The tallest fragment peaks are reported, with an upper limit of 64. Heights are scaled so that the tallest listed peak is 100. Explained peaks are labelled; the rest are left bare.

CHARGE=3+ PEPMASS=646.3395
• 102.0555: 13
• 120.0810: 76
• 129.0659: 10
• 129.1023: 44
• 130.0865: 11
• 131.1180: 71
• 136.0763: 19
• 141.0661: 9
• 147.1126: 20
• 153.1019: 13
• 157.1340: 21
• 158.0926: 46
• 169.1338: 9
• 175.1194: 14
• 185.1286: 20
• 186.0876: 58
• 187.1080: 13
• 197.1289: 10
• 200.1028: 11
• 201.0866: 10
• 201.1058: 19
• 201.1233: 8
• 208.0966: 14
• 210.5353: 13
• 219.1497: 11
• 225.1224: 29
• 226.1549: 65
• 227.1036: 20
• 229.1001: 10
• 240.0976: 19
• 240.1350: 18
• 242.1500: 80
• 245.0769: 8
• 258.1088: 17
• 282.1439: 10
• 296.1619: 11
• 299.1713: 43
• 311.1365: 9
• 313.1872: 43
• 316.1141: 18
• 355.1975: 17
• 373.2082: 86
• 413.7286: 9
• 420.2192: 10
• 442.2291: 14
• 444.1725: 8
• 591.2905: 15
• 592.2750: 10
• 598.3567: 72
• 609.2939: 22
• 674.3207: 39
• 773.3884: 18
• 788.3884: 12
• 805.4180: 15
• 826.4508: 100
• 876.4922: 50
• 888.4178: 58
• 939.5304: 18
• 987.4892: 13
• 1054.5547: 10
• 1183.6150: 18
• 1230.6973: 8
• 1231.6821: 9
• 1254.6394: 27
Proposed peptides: no confident match

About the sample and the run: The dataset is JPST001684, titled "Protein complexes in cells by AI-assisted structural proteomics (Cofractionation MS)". The specimen is from Bacillus subtilis subsp. subtilis str. 168. Experimental condition: strain: 168. Proteins were digested with trypsin. The instrument used was Q Exactive.